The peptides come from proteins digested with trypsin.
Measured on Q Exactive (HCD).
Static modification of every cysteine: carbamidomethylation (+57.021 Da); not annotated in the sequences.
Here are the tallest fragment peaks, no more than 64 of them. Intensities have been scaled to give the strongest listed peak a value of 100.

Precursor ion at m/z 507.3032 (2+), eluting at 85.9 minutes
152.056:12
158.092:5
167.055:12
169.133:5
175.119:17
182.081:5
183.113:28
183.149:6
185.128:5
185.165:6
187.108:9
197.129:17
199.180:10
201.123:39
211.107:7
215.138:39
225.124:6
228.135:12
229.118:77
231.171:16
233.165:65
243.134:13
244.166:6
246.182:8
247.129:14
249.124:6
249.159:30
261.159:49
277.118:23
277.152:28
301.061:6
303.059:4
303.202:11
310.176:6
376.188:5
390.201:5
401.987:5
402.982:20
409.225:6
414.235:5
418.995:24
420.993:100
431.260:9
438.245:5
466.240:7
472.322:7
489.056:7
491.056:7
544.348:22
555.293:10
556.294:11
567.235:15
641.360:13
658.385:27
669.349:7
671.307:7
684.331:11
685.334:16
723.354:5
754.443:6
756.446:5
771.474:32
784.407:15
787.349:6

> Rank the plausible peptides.
ELLNLQGVK
Reliability: 0.99

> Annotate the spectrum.
a2 at 215.138, b2-18 at 225.124, b2 at 243.134, y2 at 246.182, y3 at 303.202, y4-17 at 414.235, y4 at 431.260, y5 at 544.348, y6-17 at 641.360, y6 at 658.385, y7-17 at 754.443, y7 at 771.474